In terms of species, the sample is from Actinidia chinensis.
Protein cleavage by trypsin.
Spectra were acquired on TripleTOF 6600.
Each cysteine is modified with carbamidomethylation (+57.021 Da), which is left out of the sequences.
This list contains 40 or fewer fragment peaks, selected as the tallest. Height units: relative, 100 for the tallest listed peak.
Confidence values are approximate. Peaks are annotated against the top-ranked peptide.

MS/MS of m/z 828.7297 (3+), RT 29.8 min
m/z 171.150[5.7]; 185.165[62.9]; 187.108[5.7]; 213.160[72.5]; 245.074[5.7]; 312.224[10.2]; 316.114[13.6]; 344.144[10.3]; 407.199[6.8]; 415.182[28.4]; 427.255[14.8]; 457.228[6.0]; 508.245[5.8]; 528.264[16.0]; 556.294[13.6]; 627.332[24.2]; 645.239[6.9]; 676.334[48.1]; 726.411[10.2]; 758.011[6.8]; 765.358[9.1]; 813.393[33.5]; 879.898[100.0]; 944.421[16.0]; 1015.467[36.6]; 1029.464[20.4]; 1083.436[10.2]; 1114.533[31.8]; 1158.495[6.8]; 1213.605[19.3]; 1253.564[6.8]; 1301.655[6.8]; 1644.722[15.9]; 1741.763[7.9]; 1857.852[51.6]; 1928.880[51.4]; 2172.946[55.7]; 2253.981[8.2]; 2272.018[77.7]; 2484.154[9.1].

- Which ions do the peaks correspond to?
  185.165 a2+, 187.108 SV internal, 213.160 b2+, 312.224 b3+, 316.114 DEA internal, 344.144 VDE internal, 407.199 y3+, 415.182 VDEA internal, 427.255 b4+, 508.245 y4+, 556.294 b5+, 627.332 b6+, 676.334 y6+, 726.411 b7+, 758.011 y21+++, 765.358 y14++, 813.393 y7+, 879.898 y16++, 944.421 y8+, 1015.467 y9+, 1029.464 y19++, 1114.533 y10+, 1213.605 y11+, 1253.564 b12-H2O+, 1644.722 y15+, 1741.763 y16-NH3+, 1857.852 y17+, 1928.880 y18+, 2172.946 y20+, 2253.981 y21-H2O+, 2272.018 y21+

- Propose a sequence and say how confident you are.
  LVVDEAVNDDNSVVAMHPATMEK, 99%